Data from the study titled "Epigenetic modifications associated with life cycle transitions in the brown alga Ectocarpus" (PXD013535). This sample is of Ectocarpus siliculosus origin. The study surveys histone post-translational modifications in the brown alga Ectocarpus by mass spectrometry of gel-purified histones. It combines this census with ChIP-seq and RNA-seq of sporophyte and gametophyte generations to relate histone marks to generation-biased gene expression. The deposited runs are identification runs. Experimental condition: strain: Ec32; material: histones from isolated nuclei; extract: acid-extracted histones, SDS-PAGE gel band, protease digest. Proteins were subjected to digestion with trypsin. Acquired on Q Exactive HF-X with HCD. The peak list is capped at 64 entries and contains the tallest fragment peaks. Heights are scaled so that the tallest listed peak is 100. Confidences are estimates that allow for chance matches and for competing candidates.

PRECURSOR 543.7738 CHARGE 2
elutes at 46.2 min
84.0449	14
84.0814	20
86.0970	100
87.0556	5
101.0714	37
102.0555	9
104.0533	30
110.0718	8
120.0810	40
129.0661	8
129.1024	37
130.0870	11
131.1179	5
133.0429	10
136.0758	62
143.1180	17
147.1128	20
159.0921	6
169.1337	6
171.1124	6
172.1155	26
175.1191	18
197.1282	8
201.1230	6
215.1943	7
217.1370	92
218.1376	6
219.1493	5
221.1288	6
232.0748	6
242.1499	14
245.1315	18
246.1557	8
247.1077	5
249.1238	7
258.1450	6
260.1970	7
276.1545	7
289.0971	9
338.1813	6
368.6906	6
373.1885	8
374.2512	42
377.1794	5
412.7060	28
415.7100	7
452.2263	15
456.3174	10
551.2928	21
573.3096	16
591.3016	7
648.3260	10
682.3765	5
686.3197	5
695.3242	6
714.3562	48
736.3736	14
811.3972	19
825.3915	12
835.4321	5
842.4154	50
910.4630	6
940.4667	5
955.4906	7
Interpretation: MLQYVNYR
ID confidence: confident
Calculated monoisotopic mass: 1085.5328 Da | Intensity explained: 53% | Bonds covered: 7 of 7 | Source protein: Small nuclear ribonucleoprotein-associated protein (SmB, D7G689) | Location: 9-16 | Order taken from the database: none
Peak assignments: 86.0970 -> immonium L/I; 217.1370 -> a2; 136.0758 -> immonium Y; 842.4154 -> y6; 714.3562 -> y5; 101.0714 -> immonium Q; 104.0533 -> immonium M; 551.2928 -> y4; 175.1191 -> y1; 245.1315 -> b2; 452.2263 -> y3; 242.1499 -> LQ internal; 84.0449 -> immonium Q-17; 825.3915 -> y6-17; 373.1885 -> b3; 955.4906 -> y7; 276.1545 -> y4^2; 338.1813 -> y2; 87.0556 -> immonium N; 377.1794 -> YVN internal